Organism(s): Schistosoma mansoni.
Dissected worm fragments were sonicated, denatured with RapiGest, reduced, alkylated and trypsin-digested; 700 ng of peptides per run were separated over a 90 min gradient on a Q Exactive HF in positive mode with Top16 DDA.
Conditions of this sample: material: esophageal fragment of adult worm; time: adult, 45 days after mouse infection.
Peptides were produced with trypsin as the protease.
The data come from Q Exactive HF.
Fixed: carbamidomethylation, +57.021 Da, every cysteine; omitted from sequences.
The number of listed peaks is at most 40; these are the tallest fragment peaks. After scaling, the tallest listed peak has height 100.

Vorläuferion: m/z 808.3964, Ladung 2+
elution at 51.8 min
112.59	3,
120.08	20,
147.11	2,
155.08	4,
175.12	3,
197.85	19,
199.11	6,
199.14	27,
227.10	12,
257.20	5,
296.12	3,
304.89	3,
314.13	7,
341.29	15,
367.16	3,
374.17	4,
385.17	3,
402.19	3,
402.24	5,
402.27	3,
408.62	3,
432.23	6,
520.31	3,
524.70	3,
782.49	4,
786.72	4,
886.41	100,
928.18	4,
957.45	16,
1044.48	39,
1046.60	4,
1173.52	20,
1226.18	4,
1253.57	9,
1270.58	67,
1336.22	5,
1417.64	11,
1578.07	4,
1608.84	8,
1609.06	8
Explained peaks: 175.12: y1, 432.23: y3, 886.41: y7, 957.45: y8, 1044.48: y9, 1173.52: y10, 1270.58: y11, 1417.64: y12, 199.14: b2, 199.11: internal PE-28, 227.10: internal PE, 296.12: internal PES-18, 314.13: internal PES, 374.17: internal FPE, 385.17: internal PESA, 120.08: imm. F
Assignment: VVFPESAPNNEWAR 99%
Share of listed intensity explained: 73%
Bonds covered: 8 of 13
Protein match: 26S proteasome regulatory subunit RPN3 (G4LV41)
Protein positions: 136-149
Neutral mass: 1614.778 Da
Order not shown by the fragments: P8-E11, W12-A13